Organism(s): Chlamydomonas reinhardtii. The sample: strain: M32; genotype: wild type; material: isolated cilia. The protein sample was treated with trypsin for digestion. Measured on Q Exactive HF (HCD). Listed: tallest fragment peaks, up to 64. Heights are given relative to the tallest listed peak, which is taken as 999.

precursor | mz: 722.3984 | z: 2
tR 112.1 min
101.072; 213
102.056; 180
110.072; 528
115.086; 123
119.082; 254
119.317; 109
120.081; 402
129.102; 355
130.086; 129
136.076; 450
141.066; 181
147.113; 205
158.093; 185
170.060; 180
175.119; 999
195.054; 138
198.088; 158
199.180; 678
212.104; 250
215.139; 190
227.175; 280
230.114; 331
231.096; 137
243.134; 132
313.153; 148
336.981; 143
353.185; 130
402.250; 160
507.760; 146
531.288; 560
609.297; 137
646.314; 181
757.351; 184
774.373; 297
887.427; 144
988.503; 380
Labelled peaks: 175.119 y1+; 402.250 y3+; 531.288 y4+; 646.314 y5+; 774.373 y6+; 988.503 y8+; 227.175 b2+; 158.093 y1-NH3+; 757.351 y6-NH3+; 199.180 a2+; 212.104 int. TQ-H2O; 215.139 int. LT; 230.114 int. TQ; 243.134 int. EL; 101.072 imm. Q; 102.056 imm. E
Likeliest peptide: LLTQTLQDELNR - secure
Modified residues: none
Chemical formula: C61H106N18O22
Explained intensity: 55%
Bond coverage: 7 of 11
Protein: Flagellar associated protein (CHLRE_03g145387v5, A0A2K3DV98)
Residues: 28-39
Residues the ladder does not order: T3-Q4, T5-L6, L10-N11